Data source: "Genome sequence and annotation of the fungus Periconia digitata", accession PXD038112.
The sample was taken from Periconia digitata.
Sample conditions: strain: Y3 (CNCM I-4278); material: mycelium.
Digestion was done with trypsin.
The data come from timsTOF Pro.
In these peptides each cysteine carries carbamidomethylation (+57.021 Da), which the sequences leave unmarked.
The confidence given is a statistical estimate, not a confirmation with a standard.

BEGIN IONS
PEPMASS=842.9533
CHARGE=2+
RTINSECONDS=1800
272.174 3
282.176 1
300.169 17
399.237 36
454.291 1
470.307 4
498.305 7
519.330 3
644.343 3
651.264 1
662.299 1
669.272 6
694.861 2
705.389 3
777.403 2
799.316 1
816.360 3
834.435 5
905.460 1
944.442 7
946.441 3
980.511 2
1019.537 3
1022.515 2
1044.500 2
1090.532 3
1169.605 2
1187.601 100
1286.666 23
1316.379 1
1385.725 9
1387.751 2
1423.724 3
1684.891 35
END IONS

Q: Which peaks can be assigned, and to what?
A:
  519.330 y4
  705.389 y6
  834.435 y7
  905.460 y8
  1090.532 y10
  1187.601 y11
  1286.666 y12
  1385.725 y13
  300.169 b2
  399.237 b3
  498.305 b4
  980.511 b9
  1169.605 y11-H2O
  777.403 y14-H2O++
  1423.724 b13-H2O
  272.174 a2
  470.307 a4
  1684.891 precursor

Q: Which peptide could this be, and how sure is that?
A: LWVVPANAEADFKPK, firm, 99%

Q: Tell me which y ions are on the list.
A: y4, y6, y7, y8, y10, y11, y12 and y13.

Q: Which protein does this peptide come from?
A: Dipeptidyl-peptidase V (PDIGIT_LOCUS10922, A0A9W4XXH6), residues 371 to 385.

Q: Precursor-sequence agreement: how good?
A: Theory gives m/z 842.9565; the error is then -3.8 ppm.

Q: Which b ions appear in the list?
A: b2, b3, b4 and b9.